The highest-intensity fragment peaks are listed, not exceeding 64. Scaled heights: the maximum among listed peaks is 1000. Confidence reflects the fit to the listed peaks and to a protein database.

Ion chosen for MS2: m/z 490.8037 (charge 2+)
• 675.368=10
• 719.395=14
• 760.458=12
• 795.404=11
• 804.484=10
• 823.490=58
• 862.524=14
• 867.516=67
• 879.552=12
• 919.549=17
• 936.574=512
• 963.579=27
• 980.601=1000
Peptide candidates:
1. TPRRPAGLL, probability 0.60
Neutral mass: 979.593 Da
Fragment annotation:
mz,ion
719.395,b7-17
862.524,y8-17
879.552,y8
980.601,precursor

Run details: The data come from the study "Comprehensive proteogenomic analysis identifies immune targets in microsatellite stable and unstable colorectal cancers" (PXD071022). organism=Homo sapiens. The sample: material: primary tumor tissue (colon); clinical group: colorectal adenocarcinoma; extract: HLA class I peptides (W6/32 immunoprecipitation). No protease was added before measurement. Recorded on Orbitrap Ascend.